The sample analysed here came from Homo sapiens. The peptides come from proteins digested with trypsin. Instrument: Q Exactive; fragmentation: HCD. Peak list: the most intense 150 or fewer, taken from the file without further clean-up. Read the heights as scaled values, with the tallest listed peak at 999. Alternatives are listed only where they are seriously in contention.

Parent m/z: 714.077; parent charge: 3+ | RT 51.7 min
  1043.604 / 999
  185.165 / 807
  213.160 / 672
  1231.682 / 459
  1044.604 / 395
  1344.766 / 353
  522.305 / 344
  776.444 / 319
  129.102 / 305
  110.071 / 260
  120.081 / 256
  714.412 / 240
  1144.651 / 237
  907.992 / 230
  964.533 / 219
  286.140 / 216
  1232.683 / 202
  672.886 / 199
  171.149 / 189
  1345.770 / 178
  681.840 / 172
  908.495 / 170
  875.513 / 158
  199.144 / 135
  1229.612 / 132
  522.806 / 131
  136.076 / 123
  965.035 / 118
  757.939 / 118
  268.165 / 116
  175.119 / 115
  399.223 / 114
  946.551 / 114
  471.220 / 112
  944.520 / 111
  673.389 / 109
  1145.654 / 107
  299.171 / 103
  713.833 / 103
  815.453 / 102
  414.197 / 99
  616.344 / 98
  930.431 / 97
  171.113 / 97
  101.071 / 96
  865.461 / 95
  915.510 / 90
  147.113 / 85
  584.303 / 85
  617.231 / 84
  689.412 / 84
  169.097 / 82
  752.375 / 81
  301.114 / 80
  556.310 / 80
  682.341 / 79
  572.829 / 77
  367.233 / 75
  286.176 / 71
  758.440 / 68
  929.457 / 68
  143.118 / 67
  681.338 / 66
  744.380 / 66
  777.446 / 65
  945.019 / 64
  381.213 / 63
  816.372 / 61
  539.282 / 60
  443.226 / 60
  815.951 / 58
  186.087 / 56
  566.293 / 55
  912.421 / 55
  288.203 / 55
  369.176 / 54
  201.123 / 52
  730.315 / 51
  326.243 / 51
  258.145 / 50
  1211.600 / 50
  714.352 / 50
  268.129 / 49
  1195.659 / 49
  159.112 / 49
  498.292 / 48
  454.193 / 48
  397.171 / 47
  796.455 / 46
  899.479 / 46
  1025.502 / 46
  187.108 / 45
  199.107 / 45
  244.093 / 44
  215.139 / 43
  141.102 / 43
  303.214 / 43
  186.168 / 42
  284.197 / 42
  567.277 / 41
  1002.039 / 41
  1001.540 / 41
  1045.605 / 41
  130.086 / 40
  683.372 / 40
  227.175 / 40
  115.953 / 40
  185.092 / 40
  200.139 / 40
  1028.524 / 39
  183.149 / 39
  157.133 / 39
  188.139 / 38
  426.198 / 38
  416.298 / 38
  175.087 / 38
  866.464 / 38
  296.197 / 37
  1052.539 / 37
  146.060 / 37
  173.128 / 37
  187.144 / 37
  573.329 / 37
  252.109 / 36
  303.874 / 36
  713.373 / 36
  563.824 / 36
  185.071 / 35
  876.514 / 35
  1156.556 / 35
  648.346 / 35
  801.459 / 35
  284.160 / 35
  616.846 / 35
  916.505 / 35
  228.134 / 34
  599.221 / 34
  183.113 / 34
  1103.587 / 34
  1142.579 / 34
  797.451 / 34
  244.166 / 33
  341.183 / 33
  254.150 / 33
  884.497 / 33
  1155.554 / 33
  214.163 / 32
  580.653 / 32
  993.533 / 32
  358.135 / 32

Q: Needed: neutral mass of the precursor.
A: First m/z − 1.00728, then × 3: 2139.209 Da.

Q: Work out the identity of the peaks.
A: 147.11 (y1), 303.21 (y2), 416.30 (y3), 689.41 (y5), 776.44 (y6), 875.51 (y7), 946.55 (y8), 1043.60 (y9), 522.31 (y9²⁺), 1144.65 (y10), 572.83 (y10²⁺), 1231.68 (y11), 616.34 (y11²⁺), 1344.77 (y12), 672.89 (y12²⁺), 757.94 (y14²⁺), 815.45 (y15²⁺), 907.99 (y17²⁺), 964.53 (y18²⁺), 213.16 (b2), 326.24 (b3), 683.37 (b7), 796.46 (b8), 129.10 (y1-H2O), 130.09 (y1-NH3), 200.14 (y3-NH3²⁺), 563.82 (y10-H2O²⁺), 899.48 (y17-NH3²⁺), 185.17 (a2), 141.10 (PA-CO internal), 143.12 (IG-CO internal), 159.11 (VS-CO internal), 169.10 (PA internal), 171.11 (IG internal), 173.13 (LS-CO internal), 183.11 (LS-H2O internal), 186.09 (GQ internal), 187.11 (VS internal), 199.11 (TP internal), 201.12 (LS internal), 227.18 (IL internal), 244.09 (QN(+0.98) internal), 258.15 (AVS internal), 268.17 (PAV internal), 284.20 (GIL internal), 286.14 (N(+0.98)GI internal), 299.17 (IGQ internal), 301.11 (GQN(+0.98) internal), 358.14 (GQN(+0.98)G internal), 399.22 (N(+0.98)GIL internal), 414.20 (IGQN(+0.98) internal), 101.07 (Imm-Q), 186.17 (a2 M+1), 214.16 (b2 M+1), 522.81 (y9²⁺ M+1), 573.33 (y10²⁺ M+1), 616.85 (y11²⁺ M+1), 673.39 (y12²⁺ M+1), 758.44 (y14²⁺ M+1), 777.45 (y6 M+1), 815.95 (y15²⁺ M+1), 876.51 (y7 M+1), 908.50 (y17²⁺ M+1), 965.04 (y18²⁺ M+1), 1044.60 (y9 M+1), 1045.61 (y9 M+2), 1145.65 (y10 M+1), 1232.68 (y11 M+1), 1345.77 (y12 M+1)

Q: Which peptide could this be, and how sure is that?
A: LVIGQN(+0.98)GILSTPAVSC(+57.02)IIRK (98%)

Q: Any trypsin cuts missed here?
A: The peptide has 1, after R19.